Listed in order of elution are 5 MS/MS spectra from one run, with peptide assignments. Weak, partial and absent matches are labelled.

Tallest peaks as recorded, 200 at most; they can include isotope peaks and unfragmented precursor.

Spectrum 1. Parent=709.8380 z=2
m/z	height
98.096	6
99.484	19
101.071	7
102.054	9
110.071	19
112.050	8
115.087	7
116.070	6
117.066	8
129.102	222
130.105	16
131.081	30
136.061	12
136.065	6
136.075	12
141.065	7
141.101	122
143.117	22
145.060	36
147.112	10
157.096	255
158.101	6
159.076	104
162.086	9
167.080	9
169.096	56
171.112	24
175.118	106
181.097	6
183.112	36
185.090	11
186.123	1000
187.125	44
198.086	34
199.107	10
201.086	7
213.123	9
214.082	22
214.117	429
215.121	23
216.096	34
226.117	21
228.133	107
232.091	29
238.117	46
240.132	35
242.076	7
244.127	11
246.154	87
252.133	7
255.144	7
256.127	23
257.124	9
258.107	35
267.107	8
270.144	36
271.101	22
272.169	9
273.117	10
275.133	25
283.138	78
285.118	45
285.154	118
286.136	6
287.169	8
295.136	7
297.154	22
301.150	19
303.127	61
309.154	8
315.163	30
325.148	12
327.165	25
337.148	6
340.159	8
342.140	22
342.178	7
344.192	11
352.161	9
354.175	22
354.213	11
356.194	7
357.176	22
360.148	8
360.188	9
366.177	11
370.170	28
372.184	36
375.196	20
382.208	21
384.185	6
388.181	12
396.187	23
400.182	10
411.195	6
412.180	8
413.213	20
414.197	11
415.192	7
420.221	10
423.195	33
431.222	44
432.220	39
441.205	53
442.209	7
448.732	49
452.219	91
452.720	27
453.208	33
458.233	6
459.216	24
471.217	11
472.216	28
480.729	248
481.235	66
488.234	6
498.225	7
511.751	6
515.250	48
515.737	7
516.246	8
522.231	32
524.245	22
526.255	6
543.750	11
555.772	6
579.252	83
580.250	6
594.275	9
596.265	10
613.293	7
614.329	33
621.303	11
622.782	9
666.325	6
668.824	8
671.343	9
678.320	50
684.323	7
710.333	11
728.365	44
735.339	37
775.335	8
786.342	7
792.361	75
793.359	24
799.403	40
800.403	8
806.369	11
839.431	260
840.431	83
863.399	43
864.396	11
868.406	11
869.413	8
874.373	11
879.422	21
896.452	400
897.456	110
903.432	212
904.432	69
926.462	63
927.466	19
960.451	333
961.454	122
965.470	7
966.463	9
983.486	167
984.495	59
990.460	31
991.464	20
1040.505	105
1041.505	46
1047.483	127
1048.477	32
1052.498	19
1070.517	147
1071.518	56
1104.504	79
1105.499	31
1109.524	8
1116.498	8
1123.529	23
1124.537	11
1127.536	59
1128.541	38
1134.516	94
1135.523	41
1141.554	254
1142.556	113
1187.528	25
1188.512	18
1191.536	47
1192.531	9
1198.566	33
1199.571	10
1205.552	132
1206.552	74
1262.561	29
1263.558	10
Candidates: not identified

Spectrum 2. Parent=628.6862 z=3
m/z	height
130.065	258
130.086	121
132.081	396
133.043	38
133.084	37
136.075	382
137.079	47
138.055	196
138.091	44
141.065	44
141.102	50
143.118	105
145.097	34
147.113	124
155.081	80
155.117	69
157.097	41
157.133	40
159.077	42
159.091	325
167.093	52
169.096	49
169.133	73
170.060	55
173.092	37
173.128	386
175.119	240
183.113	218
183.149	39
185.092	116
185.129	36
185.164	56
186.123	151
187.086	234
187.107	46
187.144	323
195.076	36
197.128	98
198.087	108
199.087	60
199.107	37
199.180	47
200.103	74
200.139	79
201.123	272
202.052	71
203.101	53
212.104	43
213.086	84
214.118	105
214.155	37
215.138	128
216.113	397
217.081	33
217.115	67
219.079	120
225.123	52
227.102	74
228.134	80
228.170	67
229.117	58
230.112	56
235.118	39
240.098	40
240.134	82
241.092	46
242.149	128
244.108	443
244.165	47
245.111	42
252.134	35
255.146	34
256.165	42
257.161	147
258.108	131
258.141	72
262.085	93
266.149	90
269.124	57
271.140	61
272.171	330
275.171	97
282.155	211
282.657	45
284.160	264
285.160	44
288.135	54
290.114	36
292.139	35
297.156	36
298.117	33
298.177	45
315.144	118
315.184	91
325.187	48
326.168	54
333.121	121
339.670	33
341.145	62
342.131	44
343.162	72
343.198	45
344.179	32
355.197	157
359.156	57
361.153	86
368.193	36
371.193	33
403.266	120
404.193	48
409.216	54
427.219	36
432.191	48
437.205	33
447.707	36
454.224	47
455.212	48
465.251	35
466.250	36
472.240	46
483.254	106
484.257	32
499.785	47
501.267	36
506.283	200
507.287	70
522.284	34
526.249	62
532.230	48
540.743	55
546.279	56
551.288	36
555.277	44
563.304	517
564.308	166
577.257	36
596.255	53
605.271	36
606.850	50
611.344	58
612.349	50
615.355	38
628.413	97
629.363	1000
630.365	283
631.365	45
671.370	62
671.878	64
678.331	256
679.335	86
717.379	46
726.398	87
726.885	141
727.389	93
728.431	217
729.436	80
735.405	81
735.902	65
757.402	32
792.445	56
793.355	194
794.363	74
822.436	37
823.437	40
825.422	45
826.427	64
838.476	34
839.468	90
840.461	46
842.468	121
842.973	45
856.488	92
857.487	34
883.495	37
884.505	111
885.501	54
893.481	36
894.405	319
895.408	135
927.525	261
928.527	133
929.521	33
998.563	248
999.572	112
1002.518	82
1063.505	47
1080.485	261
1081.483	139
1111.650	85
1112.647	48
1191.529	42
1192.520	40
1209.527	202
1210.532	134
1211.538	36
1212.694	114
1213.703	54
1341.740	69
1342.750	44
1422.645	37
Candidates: {"VTTLQETLAAQVPEKQK": "99%"}
Chemical formula: C82H142N22O28 | Mass error: +0.2 ppm | Source protein: Uncharacterized protein (PTTT1_LOCUS31350, A0A8J9T8W3) | Taxon: Phaeodactylum tricornutum | Termini: one end was not made by the enzyme
Marked peaks: 173.128 (a2), 201.123 (b2), 284.160 (b3-H2O), 927.525 (y8), 998.563 (y9), 183.113 (b2-H2O), 728.431 (y6), 355.197 (int. PEK), 257.161 (y2-H2O), 726.885 (y13-NH3²⁺), 928.527 (y8 13C), 147.113 (y1), 130.086 (y1-NH3), 842.468 (y15²⁺), 403.266 (y3), 1212.694 (y11), 999.572 (y9 13C), 483.254 (int. PEKQ), 275.171 (y2), 727.389 (y13-NH3²⁺ 13C), 856.488 (y7), 315.184 (y5²⁺), 839.468 (y7-NH3), 726.398 (y13-H2O²⁺), 1111.650 (y10), 735.405 (y13²⁺), 729.436 (y6 13C), 1341.740 (y12), 735.902 (y13²⁺ 13C), 671.370 (y12²⁺), 341.145 (int. QET-H2O), 271.140 (int. AAQ), 359.156 (int. QET), 1213.703 (y11 13C), 326.168 (int. VPE), 606.850 (y11²⁺), 1112.647 (y10 13C), 325.187 (int. QVP), 499.785 (y9²⁺), 472.240 (int. TLQE), 343.198 (int. TLQ), 842.973 (y15²⁺ 13C), 138.091 (y2²⁺), 1342.750 (y12 13C), 256.165 (int. LAA), 857.487 (y7 13C), 838.476 (y7-H2O), 371.193 (int. LQE), 484.257 (int. PEKQ 13C), 344.179 (int. ETL)

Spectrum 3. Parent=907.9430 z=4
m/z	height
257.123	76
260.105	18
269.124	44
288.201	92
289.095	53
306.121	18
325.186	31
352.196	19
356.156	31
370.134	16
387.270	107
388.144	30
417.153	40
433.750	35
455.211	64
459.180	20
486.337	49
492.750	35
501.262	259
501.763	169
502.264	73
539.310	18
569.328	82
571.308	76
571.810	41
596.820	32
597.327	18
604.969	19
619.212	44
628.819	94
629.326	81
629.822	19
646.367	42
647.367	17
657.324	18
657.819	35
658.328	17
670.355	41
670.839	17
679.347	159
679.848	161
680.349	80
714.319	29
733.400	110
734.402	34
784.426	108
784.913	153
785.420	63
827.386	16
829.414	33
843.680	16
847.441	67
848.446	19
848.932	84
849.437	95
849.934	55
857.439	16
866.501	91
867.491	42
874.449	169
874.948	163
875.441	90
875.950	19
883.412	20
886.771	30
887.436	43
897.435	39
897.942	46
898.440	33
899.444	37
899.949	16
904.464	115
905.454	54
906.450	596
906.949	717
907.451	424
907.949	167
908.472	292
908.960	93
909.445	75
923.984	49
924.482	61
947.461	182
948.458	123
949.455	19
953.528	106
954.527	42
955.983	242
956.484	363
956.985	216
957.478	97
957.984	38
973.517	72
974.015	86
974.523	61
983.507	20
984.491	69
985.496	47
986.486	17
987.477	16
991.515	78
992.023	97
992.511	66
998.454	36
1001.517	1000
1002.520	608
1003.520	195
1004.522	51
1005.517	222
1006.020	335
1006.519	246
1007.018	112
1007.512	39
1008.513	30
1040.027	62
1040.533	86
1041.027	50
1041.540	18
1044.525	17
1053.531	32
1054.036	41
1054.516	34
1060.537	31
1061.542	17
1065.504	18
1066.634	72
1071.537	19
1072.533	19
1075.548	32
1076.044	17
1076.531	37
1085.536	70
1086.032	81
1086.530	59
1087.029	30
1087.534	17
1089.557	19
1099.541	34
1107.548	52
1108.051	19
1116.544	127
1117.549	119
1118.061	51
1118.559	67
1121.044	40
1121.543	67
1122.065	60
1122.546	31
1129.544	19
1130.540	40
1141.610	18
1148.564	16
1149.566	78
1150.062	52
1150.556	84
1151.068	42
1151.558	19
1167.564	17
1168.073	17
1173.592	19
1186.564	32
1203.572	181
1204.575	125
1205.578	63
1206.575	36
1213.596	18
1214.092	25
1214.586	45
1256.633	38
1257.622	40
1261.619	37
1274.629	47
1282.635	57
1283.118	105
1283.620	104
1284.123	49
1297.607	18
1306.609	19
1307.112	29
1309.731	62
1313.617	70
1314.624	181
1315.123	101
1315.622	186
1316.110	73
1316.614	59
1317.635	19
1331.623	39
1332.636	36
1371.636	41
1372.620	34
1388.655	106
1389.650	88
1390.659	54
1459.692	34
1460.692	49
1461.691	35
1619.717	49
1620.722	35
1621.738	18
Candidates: {"RLM[Oxidation]GISVRPDDTPLEDVVC[Carbamidomethyl]AGQSDPGNSC[Carbamidomethyl]VVIR": "95%", "RLMGISVRP[Oxidation]DDTPLEDVVC[Carbamidomethyl]AGQSDPGNSC[Carbamidomethyl]VVIR": "5%"}
Chemical formula: C149H250N46O53S3 | Mass error: -0.4 ppm | Source protein: Uncharacterized protein (PHATRDRAFT_44821, B7FVR9) | Taxon: Phaeodactylum tricornutum | Termini: one end was not made by the enzyme
Marked peaks for the leading candidate: 1001.517 (y9), 1002.520 (y9 13C), 956.484 (b17²⁺ 13C), 1006.020 (b18²⁺ 13C), 501.262 (y9²⁺), 1006.519 (b18²⁺ 13C2), 955.983 (b17²⁺), 1005.517 (b18²⁺), 956.985 (b17²⁺ 13C2), 1003.520 (y9 13C2), 1315.622 (b24²⁺ 13C2), 947.461 (b17-NH3²⁺), 1203.572 (y11), 1314.624 (b24²⁺), 501.763 (y9²⁺ 13C), 679.848 (b12²⁺ 13C), 679.347 (b12²⁺), 1116.544 (y10), 1204.575 (y11 13C), 1117.549 (y10 13C), 904.464 (y8), 1007.018 (b18²⁺ 13C3), 733.400 (y6), 784.426 (b14²⁺), 387.270 (y3), 1388.655 (y13), 1315.123 (b24²⁺ 13C), 849.437 (b15²⁺ 13C), 628.819 (b11²⁺), 288.201 (y2), 1389.650 (y13 13C), 848.932 (b15²⁺), 1150.556 (b21²⁺ 13C2), 569.328 (b5-H2O), 1086.032 (b19²⁺ 13C), 629.326 (b11²⁺ 13C), 680.349 (b12²⁺ 13C2), 1149.566 (b21²⁺), 571.308 (b10²⁺), 257.123 (int. AGQ), 502.264 (y9²⁺ 13C2), 1313.617 (y12-H2O), 1085.536 (b19²⁺), 984.491 (y9-NH3), 847.441 (y7), 1121.543 (b20²⁺ 13C), 1118.559 (y10 13C2), 455.211 (int. PLED), 1205.578 (y11 13C2), 1086.530 (b19²⁺ 13C2), 849.934 (b15²⁺ 13C2), 1390.659 (y13 13C2), 289.095 (int. C[Carbamidomethyl]AG), 1150.062 (b21²⁺ 13C), 1004.522 (y9 13C3), 1619.717 (y15), 486.337 (y4), 1460.692 (y14 13C), 985.496 (y9-NH3 13C), 897.942 (b16-H2O²⁺ 13C), 1214.586 (b22²⁺ 13C2), 269.124 (int. PGN), 887.436 (y8-NH3), 646.367 (y5), 1371.636 (y13-NH3), 571.810 (b10²⁺ 13C), 1121.044 (b20²⁺), 417.153 (int. C[Carbamidomethyl]AGQ), 897.435 (b16-H2O²⁺), 1331.623 (y12), 1256.633 (b11), 1076.531 (b19-H2O²⁺), 1206.575 (y11 13C3), 1332.636 (y12 13C), 1461.691 (y14 13C2), 1620.722 (y15 13C), 492.750 (y9-NH3²⁺), 734.402 (y6 13C), 1459.692 (y14), 898.440 (b16-H2O²⁺ 13C2), 1186.564 (y11-NH3), 356.156 (int. PGNS), 1087.029 (b19²⁺ 13C3), 388.144 (int. GQSD), 1214.092 (b22²⁺ 13C), 983.507 (y9-H2O), 629.822 (b11²⁺ 13C2), 848.446 (y7 13C), 260.105 (int. VC[Carbamidomethyl]), 1141.610 (b10), 1213.596 (b22²⁺), 1621.738 (y15 13C2), 670.839 (b12-NH3²⁺), 647.367 (y5 13C)

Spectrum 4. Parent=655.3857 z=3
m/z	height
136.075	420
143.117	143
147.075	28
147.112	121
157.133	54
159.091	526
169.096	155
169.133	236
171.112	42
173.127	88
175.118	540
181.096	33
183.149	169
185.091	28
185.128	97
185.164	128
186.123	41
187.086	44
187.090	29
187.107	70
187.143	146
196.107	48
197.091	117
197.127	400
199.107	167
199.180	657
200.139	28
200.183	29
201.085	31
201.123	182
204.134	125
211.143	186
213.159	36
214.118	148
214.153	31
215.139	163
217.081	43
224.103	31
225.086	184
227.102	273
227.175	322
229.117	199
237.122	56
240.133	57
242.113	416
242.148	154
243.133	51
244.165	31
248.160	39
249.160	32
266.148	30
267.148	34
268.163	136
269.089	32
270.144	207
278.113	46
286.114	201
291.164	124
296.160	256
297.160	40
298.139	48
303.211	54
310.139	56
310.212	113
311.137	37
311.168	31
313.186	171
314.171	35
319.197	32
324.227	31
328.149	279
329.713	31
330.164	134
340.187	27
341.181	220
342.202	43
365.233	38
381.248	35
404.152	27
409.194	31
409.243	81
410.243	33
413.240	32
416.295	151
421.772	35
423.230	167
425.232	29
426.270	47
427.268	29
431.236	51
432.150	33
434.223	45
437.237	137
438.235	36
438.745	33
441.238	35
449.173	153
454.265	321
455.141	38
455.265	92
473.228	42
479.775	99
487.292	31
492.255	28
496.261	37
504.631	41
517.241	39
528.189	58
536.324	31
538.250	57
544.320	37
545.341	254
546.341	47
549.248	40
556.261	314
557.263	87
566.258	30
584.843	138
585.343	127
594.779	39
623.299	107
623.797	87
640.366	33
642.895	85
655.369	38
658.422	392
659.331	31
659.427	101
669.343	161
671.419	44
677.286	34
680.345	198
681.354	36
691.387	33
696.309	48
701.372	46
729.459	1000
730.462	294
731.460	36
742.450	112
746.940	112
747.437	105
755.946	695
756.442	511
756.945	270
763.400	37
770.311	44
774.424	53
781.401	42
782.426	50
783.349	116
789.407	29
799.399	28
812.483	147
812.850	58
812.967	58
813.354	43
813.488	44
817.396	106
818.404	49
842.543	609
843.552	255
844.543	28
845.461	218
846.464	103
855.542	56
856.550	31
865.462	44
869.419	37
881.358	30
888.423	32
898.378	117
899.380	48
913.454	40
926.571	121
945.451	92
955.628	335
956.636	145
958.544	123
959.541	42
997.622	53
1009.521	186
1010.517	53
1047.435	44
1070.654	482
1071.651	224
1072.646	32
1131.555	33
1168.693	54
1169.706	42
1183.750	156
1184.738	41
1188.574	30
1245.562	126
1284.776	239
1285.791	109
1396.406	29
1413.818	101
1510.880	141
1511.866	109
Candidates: {"[Carbamidomethyl]-SPVLPETLDLLALELKR": "50%"}
Marked peaks: 729.459 (y6), 755.946 (y13²⁺), 842.543 (y7), 175.118 (y1), 756.442 (y13²⁺ 13C), 1070.654 (y9), 242.113 (b2), 658.422 (y5), 955.628 (y8), 454.265 (b4), 556.261 (int. PETLD), 730.462 (y6 13C), 328.149 (int. PET), 756.945 (y13²⁺ 13C2), 296.160 (int. ALE-H2O), 843.552 (y7 13C), 545.341 (y4), 1284.776 (y11), 1071.651 (y9 13C), 341.181 (b3), 1009.521 (b9), 313.186 (a3), 669.343 (int. PETLDL), 1183.750 (y10), 416.295 (y3), 214.118 (a2), 812.483 (y14²⁺), 956.636 (y8 13C), 1510.880 (y13), 330.164 (int. TLD), 310.212 (int. PVL), 746.940 (y13-H2O²⁺), 747.437 (y13-H2O²⁺ 13C), 1413.818 (y12), 659.427 (y5 13C), 455.265 (b4 13C), 557.263 (int. PETLD 13C), 642.895 (y11²⁺), 310.139 (int. PET-H2O), 303.211 (y2), 1010.517 (b9 13C), 426.270 (a4), 546.341 (y4 13C), 342.202 (int. LDL), 781.401 (b7), 365.233 (y6²⁺), 763.400 (b7-H2O), 731.460 (y6 13C2), 421.772 (y7²⁺), 314.171 (int. ALE), 1072.646 (y9 13C2), 413.240 (int. DLLA), 224.103 (b2-H2O), 329.713 (y5²⁺), 200.139 (y3-NH3²⁺), 340.187 (int. LPE)

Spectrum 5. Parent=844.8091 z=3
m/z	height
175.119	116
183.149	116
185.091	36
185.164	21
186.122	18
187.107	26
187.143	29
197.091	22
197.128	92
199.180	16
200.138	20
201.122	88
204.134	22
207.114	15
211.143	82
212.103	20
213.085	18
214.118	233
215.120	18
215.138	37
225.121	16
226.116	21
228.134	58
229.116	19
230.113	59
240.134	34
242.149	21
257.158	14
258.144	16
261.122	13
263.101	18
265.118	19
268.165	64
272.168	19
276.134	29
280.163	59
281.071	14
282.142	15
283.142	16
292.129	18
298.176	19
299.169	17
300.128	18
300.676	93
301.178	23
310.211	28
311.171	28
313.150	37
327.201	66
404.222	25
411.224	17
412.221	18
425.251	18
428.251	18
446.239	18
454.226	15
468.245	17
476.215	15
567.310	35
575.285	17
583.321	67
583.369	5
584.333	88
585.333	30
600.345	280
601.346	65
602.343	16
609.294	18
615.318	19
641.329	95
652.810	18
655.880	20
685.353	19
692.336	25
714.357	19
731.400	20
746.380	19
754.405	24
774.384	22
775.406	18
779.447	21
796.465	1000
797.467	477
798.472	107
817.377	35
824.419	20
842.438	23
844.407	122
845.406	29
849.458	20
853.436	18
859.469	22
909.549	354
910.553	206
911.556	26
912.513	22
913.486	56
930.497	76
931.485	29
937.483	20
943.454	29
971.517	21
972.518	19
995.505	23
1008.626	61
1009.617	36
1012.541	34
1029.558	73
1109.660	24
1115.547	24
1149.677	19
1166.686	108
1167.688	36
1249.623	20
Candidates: {"VNLTGVFQAVYTAGTVLPVPVASAR at M+2": "99%"}
Chemical formula: C116H188N30O33 | Source protein: Glycylpeptide N-tetradecanoyltransferase (PTTT1_LOCUS19578, A0A8J9S5Q2) | Taxon: Phaeodactylum tricornutum
Marked peaks: 796.465 (y8), 797.467 (y8 13C), 909.549 (y9), 600.345 (y6), 214.118 (b2), 910.553 (y9 13C), 175.119 (y1), 183.149 (int. LP-CO), 1166.686 (y12), 798.472 (y8 13C2), 300.676 (y6²⁺), 197.128 (int. PV), 201.122 (int. TV), 584.333 (b6), 211.143 (int. LP), 930.497 (b9), 1029.558 (b10), 583.321 (y6-NH3), 327.201 (b3), 601.346 (y6 13C), 268.165 (int. PVA), 1008.626 (y10), 230.113 (int. TAG), 228.134 (int. NL), 913.486 (b9-NH3), 215.138 (int. LT), 1167.688 (y12 13C), 567.310 (b6-NH3), 240.134 (int. TGV-H2O), 1012.541 (b10-NH3), 585.333 (b6 13C), 187.143 (int. LT-CO), 276.134 (int. FQ), 310.211 (int. VLP), 911.556 (y9 13C2), 404.222 (y4), 1109.660 (y11), 842.438 (b8-NH3), 301.178 (y6²⁺ 13C), 859.469 (b8), 197.091 (b2-NH3), 779.447 (y8-NH3), 200.138 (int. NL-CO), 731.400 (b7), 212.103 (int. TAG-H2O), 1149.677 (y12-NH3), 265.118 (int. YT), 428.251 (b4), 215.120 (b2 13C), 186.122 (a2), 446.239 (int. VFQA), 411.224 (b4-NH3), 299.169 (int. QAV), 468.245 (b5-NH3), 258.144 (int. TGV)

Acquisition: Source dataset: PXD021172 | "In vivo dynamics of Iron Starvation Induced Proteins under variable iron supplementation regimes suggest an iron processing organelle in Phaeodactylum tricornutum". Organism: Phaeodactylum tricornutum. Recorded for this sample: material: cells. Cleaved with trypsin. Instrument | Q Exactive Plus.